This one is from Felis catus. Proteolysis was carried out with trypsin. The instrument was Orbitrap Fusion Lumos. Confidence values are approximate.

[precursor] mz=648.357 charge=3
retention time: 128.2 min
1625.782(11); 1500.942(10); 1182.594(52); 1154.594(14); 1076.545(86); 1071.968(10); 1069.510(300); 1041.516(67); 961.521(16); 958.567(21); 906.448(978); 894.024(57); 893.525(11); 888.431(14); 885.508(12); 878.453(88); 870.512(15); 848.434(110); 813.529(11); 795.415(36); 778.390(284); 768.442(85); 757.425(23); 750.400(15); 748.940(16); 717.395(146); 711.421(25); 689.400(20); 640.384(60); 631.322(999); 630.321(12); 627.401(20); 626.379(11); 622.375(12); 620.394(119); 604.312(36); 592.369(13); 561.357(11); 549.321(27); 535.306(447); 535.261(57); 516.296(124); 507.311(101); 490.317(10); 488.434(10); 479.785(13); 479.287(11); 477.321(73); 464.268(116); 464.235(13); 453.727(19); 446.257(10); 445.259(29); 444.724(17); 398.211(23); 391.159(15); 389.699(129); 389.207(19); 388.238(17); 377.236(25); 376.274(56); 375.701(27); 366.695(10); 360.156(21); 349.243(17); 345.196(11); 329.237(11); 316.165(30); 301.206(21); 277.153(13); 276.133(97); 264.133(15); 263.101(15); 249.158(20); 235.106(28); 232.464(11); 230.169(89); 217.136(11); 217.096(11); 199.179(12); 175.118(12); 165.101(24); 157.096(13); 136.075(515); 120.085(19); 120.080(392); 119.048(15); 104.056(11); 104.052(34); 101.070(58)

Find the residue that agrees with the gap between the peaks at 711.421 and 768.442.
The spacing of 57.021 matches glycine (G), whose residue mass is 57.021.

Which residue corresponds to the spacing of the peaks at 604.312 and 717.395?
The separation is 113.083, consistent with leucine or isoleucine (L/I) at residue mass 113.084.

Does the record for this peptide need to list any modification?
Modified: yes (a TMT 6/10/11-plex tag on the N-terminus and a TMT 6/10/11-plex tag on K14).

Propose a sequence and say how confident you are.
[TMT6plex]-ETSGLMLDVGAYTK[TMT6plex]
How sure: secure

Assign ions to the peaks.
y1 376.274, y2 477.321, y3 640.384, y4 711.421, y5 768.442, b4 604.312, b5 717.395, b6 848.434, b7 961.521, b8 1076.545, y3-H2O 622.375, a5 689.400, imm. M 104.052, imm. Y 136.075, intact tag 230.169

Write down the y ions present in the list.
y1, y2, y3, y4 and y5.